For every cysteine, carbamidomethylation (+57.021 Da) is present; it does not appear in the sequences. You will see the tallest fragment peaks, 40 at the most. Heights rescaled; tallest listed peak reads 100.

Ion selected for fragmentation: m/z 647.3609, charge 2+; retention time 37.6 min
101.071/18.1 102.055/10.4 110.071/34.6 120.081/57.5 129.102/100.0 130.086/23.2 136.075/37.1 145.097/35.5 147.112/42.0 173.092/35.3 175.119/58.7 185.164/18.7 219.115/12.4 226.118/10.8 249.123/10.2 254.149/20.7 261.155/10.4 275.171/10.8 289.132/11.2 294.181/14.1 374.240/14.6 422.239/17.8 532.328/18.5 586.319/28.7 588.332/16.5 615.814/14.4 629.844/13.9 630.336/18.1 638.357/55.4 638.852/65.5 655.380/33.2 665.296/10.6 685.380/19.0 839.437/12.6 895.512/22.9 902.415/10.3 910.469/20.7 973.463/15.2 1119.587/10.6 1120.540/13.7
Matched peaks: 175.119: y1; 588.332: y4; 685.380: y5; 895.512: y7; 1119.587: b9; 101.071: a1; 638.357: p-H2O^2+; 638.852: p-NH3^2+
Assignment: QNRPIPQWVR
P(correct): 90%
Molecular formula: C58H92N20O14; Calculated monoisotopic mass: 1292.7102 Da; Precursor error: -2.3 ppm; Bond coverage: 4 of 9; Source protein: Large ribosomal subunit protein eL39 (100118188, A0A7M6W8A8); Residues: 19-28; Organism: Nasonia vitripennis; Stretches of unproven order: Q1-R3, P4-I5, Q7-V9

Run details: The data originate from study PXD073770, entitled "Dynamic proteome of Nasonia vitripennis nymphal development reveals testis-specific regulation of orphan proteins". The biological material was derived from Nasonia vitripennis. For digestion, trypsin was used. Measurements were performed with Q Exactive HF as the instrument.